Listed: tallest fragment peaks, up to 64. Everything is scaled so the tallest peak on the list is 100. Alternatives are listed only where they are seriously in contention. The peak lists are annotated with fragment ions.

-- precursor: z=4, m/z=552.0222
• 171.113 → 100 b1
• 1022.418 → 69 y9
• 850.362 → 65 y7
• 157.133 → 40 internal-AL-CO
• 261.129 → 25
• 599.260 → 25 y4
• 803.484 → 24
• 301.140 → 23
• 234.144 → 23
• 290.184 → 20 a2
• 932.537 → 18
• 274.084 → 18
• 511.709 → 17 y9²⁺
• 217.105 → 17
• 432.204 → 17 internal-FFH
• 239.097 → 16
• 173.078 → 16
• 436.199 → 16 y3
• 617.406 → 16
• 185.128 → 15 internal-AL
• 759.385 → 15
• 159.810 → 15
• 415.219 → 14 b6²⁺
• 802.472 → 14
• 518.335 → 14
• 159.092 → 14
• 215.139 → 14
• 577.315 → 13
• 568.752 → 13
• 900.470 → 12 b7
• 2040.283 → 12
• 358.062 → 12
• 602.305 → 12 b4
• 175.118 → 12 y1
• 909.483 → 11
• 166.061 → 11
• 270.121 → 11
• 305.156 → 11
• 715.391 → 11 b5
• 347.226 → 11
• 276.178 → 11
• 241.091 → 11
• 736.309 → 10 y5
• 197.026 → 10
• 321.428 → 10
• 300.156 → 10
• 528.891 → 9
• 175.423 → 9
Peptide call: (cam)-IFFHLNAVALGDGGHYTC(cam)R, probability 0.65; alternatively IFFH(cam)LNAVALGDGGHYTC(cam)R, probability 0.20

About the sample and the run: The biological source of the sample is Homo sapiens. The sample: material: cerebrospinal fluid. The proteins underwent trypsin digestion. Measurements were performed with Q Exactive as the instrument. Charge deconvolution was applied to those fragments whose charge was readable.